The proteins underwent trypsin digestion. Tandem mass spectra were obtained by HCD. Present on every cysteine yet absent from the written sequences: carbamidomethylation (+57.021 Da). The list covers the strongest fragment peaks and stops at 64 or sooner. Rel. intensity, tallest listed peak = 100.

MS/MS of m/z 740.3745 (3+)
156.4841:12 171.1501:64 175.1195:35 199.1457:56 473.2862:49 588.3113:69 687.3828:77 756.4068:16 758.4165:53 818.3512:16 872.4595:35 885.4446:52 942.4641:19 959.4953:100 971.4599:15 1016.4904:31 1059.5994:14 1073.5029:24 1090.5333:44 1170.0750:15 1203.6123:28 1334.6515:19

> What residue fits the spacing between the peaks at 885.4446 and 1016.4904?
The step is 131.0458; methionine (M) has residue mass 131.0405 and matches it.

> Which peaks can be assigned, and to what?
175.1195 [y1]; 473.2862 [y4]; 588.3113 [y5]; 687.3828 [y6]; 758.4165 [y7]; 872.4595 [y8]; 959.4953 [y9]; 1090.5333 [y10]; 1203.6123 [y11]; 1334.6515 [y12]; 199.1457 [b2]; 756.4068 [b8]; 885.4446 [b9]; 1016.4904 [b10]; 942.4641 [y9-NH3]; 1073.5029 [y10-NH3]; 171.1501 [a2]

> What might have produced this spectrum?
1) VVLGAGCVEMLMSNAVDNLAR | 99%

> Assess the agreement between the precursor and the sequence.
The deviation from the calculated m/z of 740.3709 is +4.9 ppm.

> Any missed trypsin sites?
None present.

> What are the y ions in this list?
y1, y4, y5, y6, y7, y8, y9, y10, y11 and y12.

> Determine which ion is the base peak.
The peak at m/z 959.4953 is the ion y9, which here means the last 9 residues (SNAVDNLAR), charge 1+.